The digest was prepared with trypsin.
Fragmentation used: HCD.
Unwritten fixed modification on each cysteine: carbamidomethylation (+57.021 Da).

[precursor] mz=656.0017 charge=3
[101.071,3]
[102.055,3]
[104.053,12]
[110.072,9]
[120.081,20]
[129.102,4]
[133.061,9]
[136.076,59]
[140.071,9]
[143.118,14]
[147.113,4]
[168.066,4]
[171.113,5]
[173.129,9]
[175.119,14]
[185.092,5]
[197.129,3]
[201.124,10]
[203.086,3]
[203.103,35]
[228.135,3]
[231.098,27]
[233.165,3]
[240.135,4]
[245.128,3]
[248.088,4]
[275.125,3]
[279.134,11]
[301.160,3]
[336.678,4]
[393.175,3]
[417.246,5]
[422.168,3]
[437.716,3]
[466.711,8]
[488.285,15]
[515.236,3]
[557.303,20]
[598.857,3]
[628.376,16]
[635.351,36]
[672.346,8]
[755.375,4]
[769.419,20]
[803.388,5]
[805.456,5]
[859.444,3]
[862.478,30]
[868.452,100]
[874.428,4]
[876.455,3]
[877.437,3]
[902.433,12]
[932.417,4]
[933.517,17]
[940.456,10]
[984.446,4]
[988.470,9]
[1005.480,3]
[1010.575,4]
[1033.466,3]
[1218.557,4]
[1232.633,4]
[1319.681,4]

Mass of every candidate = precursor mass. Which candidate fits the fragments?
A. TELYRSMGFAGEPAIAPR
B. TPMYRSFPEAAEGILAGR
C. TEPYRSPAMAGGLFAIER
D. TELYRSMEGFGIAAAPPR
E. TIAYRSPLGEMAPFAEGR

C
Looking at matched b and y ions, we get 3 for A, 1 for B, 12 for C, 3 for D and 1 for E.

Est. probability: 0.99
Fragment annotation: 102.055 imm(E); 104.053 imm(M); 120.081 imm(F); 136.076 imm(Y); 143.118 internal GL-28; 171.113 internal GL; 175.119 y1; 185.092 internal SP; 203.086 internal AM; 203.103 a2; 228.135 internal GGL; 231.098 b2; 417.246 y3; 488.285 y4; 635.351 y5; 672.346 internal PYRSPA; 805.456 y7; 859.444 y16-18^2; 862.478 y8; 868.452 y16^2; 902.433 b8; 933.517 y9; 1218.557 b12; 1319.681 y13